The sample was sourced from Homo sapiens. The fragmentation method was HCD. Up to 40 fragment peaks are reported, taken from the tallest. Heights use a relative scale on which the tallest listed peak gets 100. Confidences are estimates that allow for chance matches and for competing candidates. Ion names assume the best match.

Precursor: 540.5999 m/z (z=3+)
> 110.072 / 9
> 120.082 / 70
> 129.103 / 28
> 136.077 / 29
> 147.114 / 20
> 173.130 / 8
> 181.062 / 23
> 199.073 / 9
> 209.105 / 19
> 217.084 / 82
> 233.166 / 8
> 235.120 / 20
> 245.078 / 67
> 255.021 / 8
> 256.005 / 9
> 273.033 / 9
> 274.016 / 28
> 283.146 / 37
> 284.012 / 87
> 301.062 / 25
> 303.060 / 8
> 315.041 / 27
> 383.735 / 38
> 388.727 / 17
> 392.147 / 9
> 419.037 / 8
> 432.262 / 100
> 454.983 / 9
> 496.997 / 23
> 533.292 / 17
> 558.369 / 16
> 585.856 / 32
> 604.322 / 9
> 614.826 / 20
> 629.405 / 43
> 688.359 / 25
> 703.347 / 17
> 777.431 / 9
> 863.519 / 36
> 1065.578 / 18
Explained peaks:
imm(H) 110.072
imm(F) 120.082
y1-H2O 129.103
imm(Y) 136.077
y1 147.114
int HA 209.105
a2 217.084
int PH 235.120
b2 245.078
y8 2+ 383.735
b3 392.147
y9 2+ 432.262
y11 2+ 533.292
y6 558.369
y12 2+ 614.826
y7 629.405
y13 2+ 688.359
y9 863.519
y11 1065.578
Suggested sequence: DEFYSDPHAVAGALK
Confidence: high
Modifications: none; Calculated mass: 1618.7627 Da; Intensity explained: 62%; Bonds covered: 8 of 14; Source protein: Rho GTPase-activating protein 17 (ARHGAP17, Q68EM7)